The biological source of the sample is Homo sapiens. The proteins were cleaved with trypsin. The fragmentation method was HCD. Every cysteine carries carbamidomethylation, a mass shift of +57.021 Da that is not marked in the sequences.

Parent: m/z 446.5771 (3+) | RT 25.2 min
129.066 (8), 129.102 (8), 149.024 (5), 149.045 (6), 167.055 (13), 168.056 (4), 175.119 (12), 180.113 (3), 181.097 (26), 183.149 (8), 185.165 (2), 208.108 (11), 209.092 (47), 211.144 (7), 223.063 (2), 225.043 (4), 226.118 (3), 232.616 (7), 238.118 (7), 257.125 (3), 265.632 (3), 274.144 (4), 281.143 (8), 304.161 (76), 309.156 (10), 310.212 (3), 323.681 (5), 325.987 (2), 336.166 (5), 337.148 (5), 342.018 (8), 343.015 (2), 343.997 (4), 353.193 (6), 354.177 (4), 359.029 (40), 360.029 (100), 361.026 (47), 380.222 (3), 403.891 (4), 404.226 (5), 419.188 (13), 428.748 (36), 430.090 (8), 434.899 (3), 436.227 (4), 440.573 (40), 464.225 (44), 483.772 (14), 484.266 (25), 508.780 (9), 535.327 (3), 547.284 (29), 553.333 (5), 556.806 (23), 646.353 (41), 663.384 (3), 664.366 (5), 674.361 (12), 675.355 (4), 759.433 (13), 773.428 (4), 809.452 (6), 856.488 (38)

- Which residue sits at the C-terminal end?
  Arginine, R.

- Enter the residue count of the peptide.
  It has 12 residues.

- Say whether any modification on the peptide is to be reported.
  None to report.

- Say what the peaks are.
  129.066 (int(GA)); 175.119 (y1); 183.149 (int(PL-CO)); 208.108 (b2-H2O); 209.092 (b2-NH3); 211.144 (int(PL)); 226.118 (b2); 257.125 (int(GAQ)); 265.632 (y4-NH3 2+); 274.144 (y4 2+); 304.161 (y2); 310.212 (int(PLV)); 323.681 (y5 2+); 336.166 (b4-H2O); 337.148 (b4-NH3); 354.177 (b4); 380.222 (y6 2+); 403.891 (y11 3+); 404.226 (y11 3+ isotope); 419.188 (y3); 428.748 (y7 2+); 440.573 (precursor-H2O 3+); 464.225 (b5-H2O); 483.772 (y8-H2O 2+); 484.266 (y8-NH3 2+); 508.780 (b10-H2O 2+); 547.284 (y4); 553.333 (int(PLVKD)); 556.806 (y10 2+); 646.353 (y5); 674.361 (b7-H2O); 759.433 (y6); 773.428 (b8-H2O); 856.488 (y7)

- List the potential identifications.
  * QPGAQPLVKDER (99%)